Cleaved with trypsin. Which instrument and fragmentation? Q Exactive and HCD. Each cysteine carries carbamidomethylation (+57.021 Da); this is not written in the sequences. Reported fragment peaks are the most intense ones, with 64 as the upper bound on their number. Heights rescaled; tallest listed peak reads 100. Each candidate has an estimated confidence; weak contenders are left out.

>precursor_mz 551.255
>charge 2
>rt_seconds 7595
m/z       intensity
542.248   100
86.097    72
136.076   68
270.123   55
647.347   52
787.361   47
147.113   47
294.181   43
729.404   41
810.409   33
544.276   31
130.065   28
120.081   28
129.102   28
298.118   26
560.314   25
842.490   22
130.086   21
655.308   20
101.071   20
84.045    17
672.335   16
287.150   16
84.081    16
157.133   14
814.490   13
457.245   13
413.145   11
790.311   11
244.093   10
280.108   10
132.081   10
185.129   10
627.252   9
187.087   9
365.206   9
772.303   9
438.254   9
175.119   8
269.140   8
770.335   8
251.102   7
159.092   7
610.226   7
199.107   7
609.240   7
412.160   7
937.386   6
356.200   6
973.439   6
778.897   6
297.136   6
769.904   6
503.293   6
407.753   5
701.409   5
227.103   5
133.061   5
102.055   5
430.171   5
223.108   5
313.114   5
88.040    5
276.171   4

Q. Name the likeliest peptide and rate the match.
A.
1) QWDQSYFK, almost certain

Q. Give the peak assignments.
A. 84.045 is imm Q-NH3, 84.081 is imm K-NH3, 88.040 is imm D, 101.071 is a1, 120.081 is imm F, 129.102 is y1-H2O, 130.086 is y1-NH3, 136.076 is imm Y, 147.113 is y1, 159.092 is imm W, 223.108 is int SY-CO, 244.093 is int DQ, 251.102 is int SY, 276.171 is y2-H2O, 287.150 is a2, 294.181 is y2, 297.136 is b2-H2O, 298.118 is b2-NH3, 412.160 is b3-H2O, 413.145 is b3-NH3, 430.171 is b3, 457.245 is y3, 542.248 is p-H2O++, 544.276 is y4, 627.252 is b5-H2O, 655.308 is y5-NH3, 672.335 is y5, 770.335 is y6-NH3, 787.361 is y6, 790.311 is b6-H2O, 937.386 is b7-H2O, 973.439 is y7

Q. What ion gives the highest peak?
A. That peak, m/z 542.248, is p-H2O++: the whole peptide after loss of water.